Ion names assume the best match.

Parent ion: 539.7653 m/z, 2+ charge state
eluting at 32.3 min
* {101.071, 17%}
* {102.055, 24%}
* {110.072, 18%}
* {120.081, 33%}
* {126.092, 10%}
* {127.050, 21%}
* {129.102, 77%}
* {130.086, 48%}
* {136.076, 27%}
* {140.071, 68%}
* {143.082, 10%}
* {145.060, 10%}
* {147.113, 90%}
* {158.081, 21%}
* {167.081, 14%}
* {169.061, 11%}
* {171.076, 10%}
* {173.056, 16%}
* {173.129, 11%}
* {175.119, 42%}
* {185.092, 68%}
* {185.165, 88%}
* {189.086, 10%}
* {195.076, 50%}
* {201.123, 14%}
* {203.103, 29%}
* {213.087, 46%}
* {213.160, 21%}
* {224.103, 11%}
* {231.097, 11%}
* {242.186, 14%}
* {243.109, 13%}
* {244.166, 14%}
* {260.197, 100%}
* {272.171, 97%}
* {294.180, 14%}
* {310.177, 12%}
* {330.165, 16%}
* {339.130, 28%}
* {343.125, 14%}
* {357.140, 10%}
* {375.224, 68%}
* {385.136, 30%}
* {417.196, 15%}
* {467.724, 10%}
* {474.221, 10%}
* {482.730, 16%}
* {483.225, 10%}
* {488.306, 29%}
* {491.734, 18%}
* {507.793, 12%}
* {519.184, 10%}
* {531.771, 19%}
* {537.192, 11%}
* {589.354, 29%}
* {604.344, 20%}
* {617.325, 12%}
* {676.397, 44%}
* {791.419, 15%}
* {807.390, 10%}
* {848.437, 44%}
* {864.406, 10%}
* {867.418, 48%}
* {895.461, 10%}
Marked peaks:
147.113,y1
260.197,y2
375.224,y3
488.306,y4
589.354,y5
676.397,y6
791.419,y7
848.437,y8
231.097,b2
129.102,y1-H2O
130.086,y1-NH3
242.186,y2-H2O
213.087,b2-H2O
385.136,b4-H2O
102.055,a1
203.103,a2
330.165,int TID
417.196,int DSTI
Peptide call: ETGDSTIDLK
Assignment confidence: 0.99
Other contenders: none
PTMs: none
Chemical formula: C44H75N11O20
Monoisotopic mass: 1077.5190 Da
Precursor error: -2.7 ppm
Cleavages seen: 8 of 9
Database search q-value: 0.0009

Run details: The sample originates from Drosophila melanogaster. Peptides were generated by digestion with trypsin. Instrument: Q Exactive (fragmentation by HCD).